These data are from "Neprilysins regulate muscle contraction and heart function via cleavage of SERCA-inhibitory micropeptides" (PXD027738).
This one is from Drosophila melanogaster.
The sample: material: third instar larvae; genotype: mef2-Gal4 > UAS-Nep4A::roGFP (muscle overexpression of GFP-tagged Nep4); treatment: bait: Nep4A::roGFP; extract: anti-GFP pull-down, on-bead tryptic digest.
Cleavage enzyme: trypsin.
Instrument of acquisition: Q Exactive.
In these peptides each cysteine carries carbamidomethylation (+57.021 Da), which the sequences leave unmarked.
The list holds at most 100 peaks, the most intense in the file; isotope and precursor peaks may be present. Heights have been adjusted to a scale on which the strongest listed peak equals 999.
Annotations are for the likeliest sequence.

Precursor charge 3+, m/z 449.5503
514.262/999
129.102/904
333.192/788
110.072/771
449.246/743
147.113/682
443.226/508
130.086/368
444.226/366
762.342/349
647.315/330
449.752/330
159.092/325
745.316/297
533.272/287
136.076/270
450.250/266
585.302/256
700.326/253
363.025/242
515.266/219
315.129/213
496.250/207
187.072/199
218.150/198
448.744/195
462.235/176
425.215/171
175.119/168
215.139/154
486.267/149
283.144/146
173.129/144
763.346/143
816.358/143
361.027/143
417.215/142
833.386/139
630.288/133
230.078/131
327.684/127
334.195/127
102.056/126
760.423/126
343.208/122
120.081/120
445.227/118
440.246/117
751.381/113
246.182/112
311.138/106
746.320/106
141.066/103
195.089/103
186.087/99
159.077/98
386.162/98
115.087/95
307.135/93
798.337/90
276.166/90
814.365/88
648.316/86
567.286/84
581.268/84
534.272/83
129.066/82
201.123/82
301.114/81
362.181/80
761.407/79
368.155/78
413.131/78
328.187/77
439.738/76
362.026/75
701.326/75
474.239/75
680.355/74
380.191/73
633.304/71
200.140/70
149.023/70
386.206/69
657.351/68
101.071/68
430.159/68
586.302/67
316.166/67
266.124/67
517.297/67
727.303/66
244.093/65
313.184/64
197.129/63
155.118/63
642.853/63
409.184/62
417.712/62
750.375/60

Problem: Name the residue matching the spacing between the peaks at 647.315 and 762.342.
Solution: Gap 115.027: aspartate (D), residue mass 115.027.

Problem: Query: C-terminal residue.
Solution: K, that is, lysine.

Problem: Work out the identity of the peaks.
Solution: y1 147.113; y2 333.192; y3 462.235; y4 533.272; y5 647.315; y6 762.342; y7 833.386; b2 200.140; b4 386.206; b5 443.226; b6 514.262; b7 585.302; b8 700.326; b9 814.365; y1-H2O 129.102; y1-NH3 130.086; y2-NH3 316.166; y3-H2O 444.226; y4-H2O 515.266; y5-NH3 630.288; y6-NH3 745.316; y7-NH3 816.358; b3-H2O++ 120.081; b5-H2O 425.215; b6-H2O 496.250; b7-H2O 567.286; a6 486.267; internal AG-CO 101.071; internal AG 129.066; internal GE-CO 159.077; internal NA 186.087; internal GE 187.072; internal DN 230.078; internal GEG 244.093; internal ADN 301.114; internal NAE 315.129; internal DNAE 430.159; imm E 102.056; imm W 159.092; y2 iso1 334.195; y3-H2O iso1 445.227; y4 iso1 534.272; b7 iso1 586.302; y5 iso1 648.316; b8 iso1 701.326; y6-NH3 iso1 746.320; y6 iso1 763.346

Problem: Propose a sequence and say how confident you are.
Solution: KAGEGAADNAEWK - 99%